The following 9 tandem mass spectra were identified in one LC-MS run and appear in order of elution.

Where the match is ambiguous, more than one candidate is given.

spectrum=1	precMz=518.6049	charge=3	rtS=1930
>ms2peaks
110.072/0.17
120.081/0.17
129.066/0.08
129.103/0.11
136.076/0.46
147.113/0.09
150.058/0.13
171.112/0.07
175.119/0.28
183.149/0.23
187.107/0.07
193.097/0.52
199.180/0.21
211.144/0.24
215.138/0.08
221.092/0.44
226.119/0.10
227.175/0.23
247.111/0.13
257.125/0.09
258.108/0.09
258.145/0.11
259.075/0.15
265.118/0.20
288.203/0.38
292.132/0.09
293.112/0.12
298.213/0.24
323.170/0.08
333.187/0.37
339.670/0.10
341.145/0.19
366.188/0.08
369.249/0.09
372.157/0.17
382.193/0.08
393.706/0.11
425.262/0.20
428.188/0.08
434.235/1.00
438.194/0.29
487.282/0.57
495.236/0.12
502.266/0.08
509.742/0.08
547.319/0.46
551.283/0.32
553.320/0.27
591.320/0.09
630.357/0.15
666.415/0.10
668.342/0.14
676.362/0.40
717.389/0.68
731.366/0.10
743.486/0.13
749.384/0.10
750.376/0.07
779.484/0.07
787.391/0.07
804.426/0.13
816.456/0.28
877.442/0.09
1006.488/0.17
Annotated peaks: 175.119 y1 +R; 333.187 y3 +GT; 434.235 y4 +T; 547.319 y5 +I; 676.362 y6 +E; 804.426 y7 +Q; 211.144 b2 +LP; 551.283 b5 +PQD; 749.384 b7 +PT; 877.442 b8 +Q; 1006.488 b9 +E; 787.391 y7-NH3; 393.706 y7-H2O++; 731.366 b7-H2O; 183.149 a2; 323.170 internal PPQ; 341.145 internal PQD
Sequences that fit:
  LPPQDPTQEITGTR as its M+1 isotope, probability 99%
Observed mass: 1552.793 Da (M+1 peak)

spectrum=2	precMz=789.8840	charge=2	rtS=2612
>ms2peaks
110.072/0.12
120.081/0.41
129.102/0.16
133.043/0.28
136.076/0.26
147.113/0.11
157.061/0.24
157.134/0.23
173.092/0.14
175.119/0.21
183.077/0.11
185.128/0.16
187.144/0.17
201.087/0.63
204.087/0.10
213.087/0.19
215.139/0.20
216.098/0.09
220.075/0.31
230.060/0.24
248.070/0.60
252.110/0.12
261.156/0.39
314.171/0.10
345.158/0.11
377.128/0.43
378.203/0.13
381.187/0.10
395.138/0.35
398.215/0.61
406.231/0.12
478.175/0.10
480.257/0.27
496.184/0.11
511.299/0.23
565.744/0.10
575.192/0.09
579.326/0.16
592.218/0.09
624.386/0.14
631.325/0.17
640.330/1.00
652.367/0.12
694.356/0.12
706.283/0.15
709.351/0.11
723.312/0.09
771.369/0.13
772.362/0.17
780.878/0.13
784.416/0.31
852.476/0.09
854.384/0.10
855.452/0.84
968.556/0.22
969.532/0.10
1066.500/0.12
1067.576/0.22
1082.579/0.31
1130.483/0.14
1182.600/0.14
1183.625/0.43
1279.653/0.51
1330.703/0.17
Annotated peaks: 147.113 y1 +K; 261.156 y2 +N; 398.215 y3 +H; 511.299 y4 +L; 624.386 y5 +L; 784.416 y6 +C[+57.0215]; 855.452 y7 +A; 1082.579 y9 +NI; 1183.625 y10 +T; 1330.703 y11 +F; 248.070 b2 +C[+57.0215]S; 395.138 b3 +F; 496.184 b4 +T; 723.312 b6 +NI; 129.102 y1-H2O; 381.187 y3-NH3; 230.060 b2-H2O; 377.128 b3-H2O; 478.175 b4-H2O; 592.218 b5-H2O; 706.283 b6-NH3; 133.043 a1; 220.075 a2; 157.134 internal IA-CO; 185.128 internal IA; 216.098 internal TN; 252.110 internal HN; 345.158 internal IAC[+57.0215]; 110.072 H immonium; 120.081 F immonium
Sequences that fit:
  C[+57.0215]SFTNIAC[+57.0215]LLHNK as its M+1 isotope, probability 99%
Observed mass: 1577.753 Da (M+1 peak)

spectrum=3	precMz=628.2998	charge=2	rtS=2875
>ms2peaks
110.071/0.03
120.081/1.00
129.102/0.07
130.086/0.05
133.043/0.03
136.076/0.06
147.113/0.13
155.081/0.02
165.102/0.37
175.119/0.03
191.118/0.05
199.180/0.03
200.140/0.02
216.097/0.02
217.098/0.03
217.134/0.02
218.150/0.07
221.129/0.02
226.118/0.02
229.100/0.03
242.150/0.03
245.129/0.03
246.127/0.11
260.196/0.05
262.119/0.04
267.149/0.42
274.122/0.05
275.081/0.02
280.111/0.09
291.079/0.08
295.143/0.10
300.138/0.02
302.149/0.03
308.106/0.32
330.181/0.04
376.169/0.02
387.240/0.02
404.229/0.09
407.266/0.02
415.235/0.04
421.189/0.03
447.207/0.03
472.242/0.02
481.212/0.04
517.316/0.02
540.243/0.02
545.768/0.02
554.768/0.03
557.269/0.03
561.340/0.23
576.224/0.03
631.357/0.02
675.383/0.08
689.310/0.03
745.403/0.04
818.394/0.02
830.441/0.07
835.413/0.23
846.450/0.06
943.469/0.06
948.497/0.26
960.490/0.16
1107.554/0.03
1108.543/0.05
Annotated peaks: 147.113 y1 +K; 260.196 y2 +I; 407.266 y3 +F; 561.340 y5 +PG; 675.383 y6 +N; 835.413 y7 +C[+57.0215]; 948.497 y8 +I; 554.768 y9++ +C[+57.0215]; 308.106 b2 +FC[+57.0215]; 421.189 b3 +I; 129.102 y1-H2O; 130.086 y1-NH3; 818.394 y7-NH3; 280.111 a2; 155.081 internal PG; 246.127 internal C[+57.0215]I-CO; 274.122 internal C[+57.0215]I; 275.081 internal C[+57.0215]N; 302.149 internal PGF; 415.235 internal PGFI; 120.081 F immonium; 133.043 C(cam) immonium
Sequences that fit:
  FC[+57.0215]IC[+57.0215]NPGFIK, probability 99%
Precursor error: -3.1 ppm
Observed mass: 1254.585 Da

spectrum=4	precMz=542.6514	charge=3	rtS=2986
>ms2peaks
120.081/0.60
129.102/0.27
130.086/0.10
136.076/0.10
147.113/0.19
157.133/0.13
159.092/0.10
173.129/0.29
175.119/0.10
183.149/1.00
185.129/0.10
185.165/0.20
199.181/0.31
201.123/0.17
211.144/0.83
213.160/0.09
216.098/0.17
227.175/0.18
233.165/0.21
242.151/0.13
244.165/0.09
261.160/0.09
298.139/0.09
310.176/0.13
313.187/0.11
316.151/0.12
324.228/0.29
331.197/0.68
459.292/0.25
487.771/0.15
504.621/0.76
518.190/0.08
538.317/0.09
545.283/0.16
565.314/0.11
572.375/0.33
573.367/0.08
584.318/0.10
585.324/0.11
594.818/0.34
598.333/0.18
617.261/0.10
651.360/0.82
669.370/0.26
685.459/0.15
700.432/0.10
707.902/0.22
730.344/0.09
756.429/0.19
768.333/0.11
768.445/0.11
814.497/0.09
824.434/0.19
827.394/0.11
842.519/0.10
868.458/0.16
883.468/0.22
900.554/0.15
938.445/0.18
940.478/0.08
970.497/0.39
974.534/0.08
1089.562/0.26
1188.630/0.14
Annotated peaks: 147.113 y1 +K; 331.197 y3 +PS; 459.292 y4 +K; 572.375 y5 +L; 685.459 y6 +I; 814.497 y7 +E; 974.534 y8 +C[+57.0215]; 487.771 y8++; 1089.562 y9 +D; 545.283 y9++; 1188.630 y10 +V; 594.818 y10++; 651.360 y11++ +I; 707.902 y12++ +I; 756.429 y13++ +P; 504.621 y13+++; 211.144 b2 +IP; 324.228 b3 +I; 940.478 b8; 129.102 y1-H2O; 130.086 y1-NH3; 313.187 y3-H2O; 183.149 a2; 185.165 internal IV-CO; 199.181 internal II-CO; 213.160 internal IV; 227.175 internal II; 518.190 internal DC[+57.0215]EI
Sequences that fit:
  IPIIVDC[+57.0215]EILKPSK as its M+1 isotope, probability 99%
Observed mass: 1624.932 Da (M+1 peak)

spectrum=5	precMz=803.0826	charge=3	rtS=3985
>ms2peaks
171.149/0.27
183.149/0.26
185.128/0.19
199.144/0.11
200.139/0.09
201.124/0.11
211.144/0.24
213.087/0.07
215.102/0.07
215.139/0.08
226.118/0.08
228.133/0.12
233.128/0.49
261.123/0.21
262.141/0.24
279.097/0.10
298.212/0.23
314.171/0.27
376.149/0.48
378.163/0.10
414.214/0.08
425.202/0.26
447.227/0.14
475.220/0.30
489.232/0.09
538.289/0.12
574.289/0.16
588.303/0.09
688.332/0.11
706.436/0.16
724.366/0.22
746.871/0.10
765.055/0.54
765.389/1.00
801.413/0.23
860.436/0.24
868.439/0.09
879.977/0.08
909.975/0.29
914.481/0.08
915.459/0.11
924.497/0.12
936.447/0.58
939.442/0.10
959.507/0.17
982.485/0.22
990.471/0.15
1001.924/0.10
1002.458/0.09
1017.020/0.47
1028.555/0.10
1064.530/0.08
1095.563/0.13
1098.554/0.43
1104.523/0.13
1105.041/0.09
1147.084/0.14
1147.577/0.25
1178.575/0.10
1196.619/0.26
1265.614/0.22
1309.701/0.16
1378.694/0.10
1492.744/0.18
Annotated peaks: 262.141 y2 +DK; 425.202 y3 +Y; 538.289 y4 +L; 724.366 y5 +W; 936.447 y7 +PD; 1064.530 y8 +K; 1178.575 y9 +N; 1265.614 y10 +S; 1378.694 y11 +L; 1492.744 y12 +N; 746.871 y12++; 860.436 y14++ +NI; 909.975 y15++ +V; 959.507 y16++ +V; 1017.020 y17++ +D; 1098.554 y18++ +Y; 1147.084 y19++ +P; 765.055 y19+++; 211.144 b2 +IP; 489.232 b4 +YD; 588.303 b5 +V; 801.413 b7 +VN; 1028.555 b9 +IN; 183.149 a2; 314.171 internal DVV; 376.149 internal PYD; 378.163 internal YDV; 475.220 internal PYDV; 574.289 internal PYDVV; 688.332 internal PYDVVN; 765.389 y19+++ isotope; 1147.577 y19++ isotope
Sequences that fit:
  IPYDVVNINLSNKPDWLYDK as its M+1 isotope, probability 99%
Observed mass: 2406.226 Da (M+1 peak)

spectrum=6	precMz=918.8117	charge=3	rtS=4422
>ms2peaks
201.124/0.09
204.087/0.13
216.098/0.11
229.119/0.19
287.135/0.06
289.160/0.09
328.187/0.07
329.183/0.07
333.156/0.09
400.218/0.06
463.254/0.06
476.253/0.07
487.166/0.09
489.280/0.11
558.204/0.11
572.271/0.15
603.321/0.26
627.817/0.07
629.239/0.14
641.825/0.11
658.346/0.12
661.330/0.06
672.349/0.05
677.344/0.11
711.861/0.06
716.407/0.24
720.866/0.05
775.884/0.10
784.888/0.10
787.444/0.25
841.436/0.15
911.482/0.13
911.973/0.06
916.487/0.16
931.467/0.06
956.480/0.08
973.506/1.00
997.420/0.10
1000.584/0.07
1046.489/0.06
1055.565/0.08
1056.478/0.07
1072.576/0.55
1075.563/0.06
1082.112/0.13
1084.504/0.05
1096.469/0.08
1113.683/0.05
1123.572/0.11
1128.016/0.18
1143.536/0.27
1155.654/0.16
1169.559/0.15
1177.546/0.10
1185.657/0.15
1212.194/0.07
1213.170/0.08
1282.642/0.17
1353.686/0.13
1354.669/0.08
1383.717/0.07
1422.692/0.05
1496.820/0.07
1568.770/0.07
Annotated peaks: 289.160 y2 +NR; 489.280 y4 +SI; 603.321 y5 +N; 716.407 y6 +I; 787.444 y7 +A; 916.487 y8 +E; 973.506 y9 +G; 1072.576 y10 +V; 1185.657 y11 +L; 1075.563 y21++; 229.119 b2 +VE; 328.187 b3 +V; 1056.478 b10; 1169.559 b11 +I; 1282.642 b12 +L; 641.825 b12++; 1353.686 b13 +A; 677.344 b13++; 720.866 b14++ +S; 1568.770 b15 +Q; 784.888 b15++; 841.436 b16++ +L; 956.480 y9-NH3; 1383.717 y13-NH3; 1422.692 b14-H2O; 711.861 b14-H2O++; 775.884 b15-H2O++; 201.124 a2; 216.098 internal SQ; 287.135 internal ASQ; 329.183 internal SQL; 400.218 internal LASQ
Sequences that fit:
  VEVFEGNHGSILASQLVGEAINSINR as its M+1 isotope, probability 99%
Observed mass: 2753.413 Da (M+1 peak)

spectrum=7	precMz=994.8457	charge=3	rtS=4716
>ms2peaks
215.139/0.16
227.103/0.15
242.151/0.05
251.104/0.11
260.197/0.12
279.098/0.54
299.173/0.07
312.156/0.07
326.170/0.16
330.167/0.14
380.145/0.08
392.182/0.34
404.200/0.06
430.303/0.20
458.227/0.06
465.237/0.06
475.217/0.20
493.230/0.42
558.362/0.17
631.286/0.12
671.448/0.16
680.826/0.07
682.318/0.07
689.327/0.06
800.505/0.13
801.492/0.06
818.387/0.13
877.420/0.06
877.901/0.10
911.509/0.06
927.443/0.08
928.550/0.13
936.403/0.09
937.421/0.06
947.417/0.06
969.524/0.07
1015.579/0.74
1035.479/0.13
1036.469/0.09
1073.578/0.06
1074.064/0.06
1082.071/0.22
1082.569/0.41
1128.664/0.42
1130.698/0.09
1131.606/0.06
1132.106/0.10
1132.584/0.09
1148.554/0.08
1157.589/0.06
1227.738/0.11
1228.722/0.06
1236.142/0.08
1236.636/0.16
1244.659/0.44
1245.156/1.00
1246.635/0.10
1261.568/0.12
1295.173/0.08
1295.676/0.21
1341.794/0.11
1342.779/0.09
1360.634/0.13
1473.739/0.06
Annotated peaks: 260.197 y2 +IK; 430.303 y4 +GL; 558.362 y5 +Q; 671.448 y6 +I; 928.550 y8 +QE; 1015.579 y9 +S; 1128.664 y10 +I; 1227.738 y11 +V; 1082.071 y19++; 1131.606 y20++ +V; 1244.659 y22++ +PE; 1295.173 y23++ +T; 279.098 b2 +YD; 392.182 b3 +I; 493.230 b4 +T; 818.387 b7 +PEV; 1236.142 y22-NH3++; 475.217 b4-H2O; 251.104 a2; 465.237 a4; 215.139 internal IT; 227.103 internal PE; 242.151 internal IQ; 299.173 internal IQG; 312.156 internal DIT-H2O; 326.170 internal PEV; 330.167 internal DIT; 458.227 internal ISQE; 689.327 internal PEVPEH; 1082.569 y19++ isotope; 1132.106 y20++ isotope; 1236.636 y22-NH3++ isotope; 1245.156 y22++ isotope; 1295.676 y23++ isotope
Sequences that fit:
  YDITPEVPEHEESLNVISQEIQGLIK as its M+2 isotope, probability 90%
  YDITPEVPEHEESLN[+0.9840]VISQEIQGLIK as its M+1 isotope, probability 5%
The extra dalton could be deamidation or an isotope peak.
Observed mass: 2981.515 Da (M+2 peak)

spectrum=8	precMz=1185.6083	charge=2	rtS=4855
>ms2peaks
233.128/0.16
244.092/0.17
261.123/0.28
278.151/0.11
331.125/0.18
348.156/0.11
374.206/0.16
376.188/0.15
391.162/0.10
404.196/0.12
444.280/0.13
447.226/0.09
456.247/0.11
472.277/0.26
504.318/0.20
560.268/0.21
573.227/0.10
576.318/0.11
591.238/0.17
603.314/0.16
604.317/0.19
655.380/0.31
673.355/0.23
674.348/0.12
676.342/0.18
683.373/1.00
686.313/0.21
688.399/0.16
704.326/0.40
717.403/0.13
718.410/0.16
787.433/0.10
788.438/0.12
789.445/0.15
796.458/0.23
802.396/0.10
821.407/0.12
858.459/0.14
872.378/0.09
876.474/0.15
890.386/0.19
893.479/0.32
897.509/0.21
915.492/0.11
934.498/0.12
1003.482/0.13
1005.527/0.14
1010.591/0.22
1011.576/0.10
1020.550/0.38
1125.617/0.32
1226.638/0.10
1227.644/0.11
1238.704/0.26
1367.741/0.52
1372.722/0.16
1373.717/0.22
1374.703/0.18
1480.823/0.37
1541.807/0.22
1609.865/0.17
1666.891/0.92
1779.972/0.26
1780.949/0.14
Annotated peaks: 472.277 y4; 683.373 y6 +PN; 796.458 y7 +L; 897.509 y8 +T; 1010.591 y9 +L; 1125.617 y10 +D; 1238.704 y11 +L; 1367.741 y12 +E; 1480.823 y13 +I; 1609.865 y14 +E; 1666.891 y15 +G; 1779.972 y16 +L; 1020.550 y18++ +PY; 244.092 b3 +GGE; 331.125 b4 +S; 591.238 b6 +PY; 704.326 b7 +L; 890.386 b9 +GE; 1003.482 b10 +I; 573.227 b6-H2O; 686.313 b7-H2O; 872.378 b9-H2O; 233.128 internal PY-CO; 261.123 internal PY; 348.156 internal SPY; 374.206 internal PYL; 673.355 internal PYLGEI
Sequences that fit:
  GGESPYLGEIELDLTLPNPS[+27.9949]LK, probability 85%
Precursor error: +0.8 ppm
Observed mass: 2369.202 Da

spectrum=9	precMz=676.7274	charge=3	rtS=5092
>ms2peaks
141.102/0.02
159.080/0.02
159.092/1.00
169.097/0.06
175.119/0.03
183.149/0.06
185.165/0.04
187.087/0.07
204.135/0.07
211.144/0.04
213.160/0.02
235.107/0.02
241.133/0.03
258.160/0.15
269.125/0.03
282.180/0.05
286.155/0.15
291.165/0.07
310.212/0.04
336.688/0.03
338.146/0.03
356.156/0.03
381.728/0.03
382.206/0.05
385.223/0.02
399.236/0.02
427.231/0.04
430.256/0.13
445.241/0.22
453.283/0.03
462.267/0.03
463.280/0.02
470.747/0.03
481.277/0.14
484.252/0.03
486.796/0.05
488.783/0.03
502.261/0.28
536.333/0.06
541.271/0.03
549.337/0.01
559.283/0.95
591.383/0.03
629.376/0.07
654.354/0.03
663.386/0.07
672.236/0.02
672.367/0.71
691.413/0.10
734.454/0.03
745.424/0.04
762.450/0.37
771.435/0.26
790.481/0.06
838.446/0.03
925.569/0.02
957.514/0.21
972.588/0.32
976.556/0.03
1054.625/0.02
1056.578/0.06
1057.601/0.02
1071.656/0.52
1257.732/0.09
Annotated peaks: 204.135 y2 +GK; 291.165 y3 +S; 445.241 y5 +PG; 502.261 y6 +G; 559.283 y7 +G; 672.367 y8 +L; 336.688 y8++; 771.435 y9 +V; 957.514 y10 +W; 1056.578 y11 +V; 169.097 b2 +AP; 282.180 b3 +I; 549.337 b6 +PGL; 663.386 b7 +N; 762.450 b8 +V; 972.588 b10 +PI; 1071.656 b11 +V; 1257.732 b12 +W; 427.231 y5-H2O; 484.252 y6-H2O; 541.271 y7-H2O; 654.354 y8-H2O; 470.747 y10-NH3++; 745.424 b8-NH3; 1054.625 b11-NH3; 141.102 a2; 734.454 a8; 183.149 internal PI-CO; 185.165 internal IV-CO; 211.144 internal PI; 213.160 internal IV; 258.160 internal VW-CO; 269.125 internal GGPG; 286.155 internal VW; 310.212 internal VPI; 382.206 internal PGLN; 385.223 internal VWV; 399.236 internal IVW; 481.277 internal PGLNV; 159.092 W immonium
Sequences that fit:
  APIPGLNVPIVWVLGGPGSGK, probability 99%
Precursor error: +1.8 ppm
Observed mass: 2027.160 Da

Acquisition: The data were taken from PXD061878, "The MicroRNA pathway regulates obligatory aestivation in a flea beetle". Biological source: Psylliodes chrysocephalus. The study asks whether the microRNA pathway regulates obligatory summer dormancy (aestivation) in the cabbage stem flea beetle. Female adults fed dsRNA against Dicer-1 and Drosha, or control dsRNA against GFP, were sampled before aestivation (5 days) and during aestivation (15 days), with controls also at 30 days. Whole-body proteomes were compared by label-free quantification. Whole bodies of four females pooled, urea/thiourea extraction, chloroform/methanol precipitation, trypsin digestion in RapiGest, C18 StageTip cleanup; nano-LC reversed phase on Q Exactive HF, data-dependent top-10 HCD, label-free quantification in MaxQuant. Sample conditions: material: whole body, adult females (pool of 4). Protease for the digest: trypsin. Tandem mass spectra were obtained by HCD.